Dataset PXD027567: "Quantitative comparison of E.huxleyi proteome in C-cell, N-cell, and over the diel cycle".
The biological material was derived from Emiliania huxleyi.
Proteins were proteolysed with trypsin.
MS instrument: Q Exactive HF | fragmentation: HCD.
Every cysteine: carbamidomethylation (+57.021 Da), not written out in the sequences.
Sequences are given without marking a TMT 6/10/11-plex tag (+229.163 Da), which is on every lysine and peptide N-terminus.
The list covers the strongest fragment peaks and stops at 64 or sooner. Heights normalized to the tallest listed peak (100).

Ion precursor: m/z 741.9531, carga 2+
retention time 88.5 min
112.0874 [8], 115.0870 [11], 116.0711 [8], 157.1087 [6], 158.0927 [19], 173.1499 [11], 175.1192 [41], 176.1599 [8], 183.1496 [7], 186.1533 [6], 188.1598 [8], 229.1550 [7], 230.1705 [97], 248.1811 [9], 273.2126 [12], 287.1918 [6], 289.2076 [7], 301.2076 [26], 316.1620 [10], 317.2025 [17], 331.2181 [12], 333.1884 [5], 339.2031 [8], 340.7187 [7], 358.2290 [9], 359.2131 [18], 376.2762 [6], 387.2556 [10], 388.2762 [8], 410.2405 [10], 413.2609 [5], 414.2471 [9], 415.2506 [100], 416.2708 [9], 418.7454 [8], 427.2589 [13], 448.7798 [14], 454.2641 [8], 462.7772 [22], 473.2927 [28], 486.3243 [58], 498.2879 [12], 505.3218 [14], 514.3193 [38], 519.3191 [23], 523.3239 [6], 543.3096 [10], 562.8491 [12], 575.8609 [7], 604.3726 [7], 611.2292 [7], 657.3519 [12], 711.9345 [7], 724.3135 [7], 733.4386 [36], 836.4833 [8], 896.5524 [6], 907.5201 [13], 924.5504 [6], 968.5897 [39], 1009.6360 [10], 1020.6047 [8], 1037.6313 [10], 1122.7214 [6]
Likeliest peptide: ERPIQALIGTR [confident, 99%]
PTMs: only the fixed ones; Formula: C62[13C]4H116N19[15N]O18; Theoretical neutral mass: 1481.8881 Da; Precursor mass error: +2.4 ppm; Backbone bonds with an ion: 8 of 10; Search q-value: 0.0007; Neutral mass: 1481.892 Da
Labelled peaks:
112.0874 [8] = imm(R-NH3), 115.0870 [11] = unknown, 116.0711 [8] = unknown, 157.1087 [6] = y1-H2O, 158.0927 [19] = y1-NH3, 173.1499 [11] = unknown, 175.1192 [41] = y1, 176.1599 [8] = unknown, 183.1496 [7] = unknown, 186.1533 [6] = unknown, 188.1598 [8] = unknown, 229.1550 [7] = unknown, 230.1705 [97] = whole tag, 248.1811 [9] = unknown, 273.2126 [12] = unknown, 287.1918 [6] = unknown, 289.2076 [7] = unknown, 301.2076 [26] = unknown, 316.1620 [10] = y3-NH3, 317.2025 [17] = unknown, 331.2181 [12] = a1, 333.1884 [5] = y3, 339.2031 [8] = int. PIQ, 340.7187 [7] = unknown, 358.2290 [9] = unknown, 359.2131 [18] = b1, 376.2762 [6] = unknown, 387.2556 [10] = unknown, 388.2762 [8] = unknown, 410.2405 [10] = int. PIQA, 413.2609 [5] = unknown, 414.2471 [9] = unknown, 415.2506 [100] = unknown, 416.2708 [9] = unknown, 418.7454 [8] = b5-NH3++, 427.2589 [13] = b5++, 448.7798 [14] = unknown, 454.2641 [8] = b6-NH3++, 462.7772 [22] = b6++, 473.2927 [28] = unknown, 486.3243 [58] = unknown, 498.2879 [12] = b2-NH3, 505.3218 [14] = unknown, 514.3193 [38] = unknown, 519.3191 [23] = b7++, 523.3239 [6] = int. PIQAL, 543.3096 [10] = unknown, 562.8491 [12] = y10++, 575.8609 [7] = b8++, 604.3726 [7] = b9++, 611.2292 [7] = unknown, 657.3519 [12] = unknown, 711.9345 [7] = unknown, 724.3135 [7] = unknown, 733.4386 [36] = parent-NH3++, 836.4833 [8] = b5-NH3, 896.5524 [6] = a6, 907.5201 [13] = b6-NH3, 924.5504 [6] = b6, 968.5897 [39] = y9, 1009.6360 [10] = a7, 1020.6047 [8] = b7-NH3, 1037.6313 [10] = b7, 1122.7214 [6] = unknown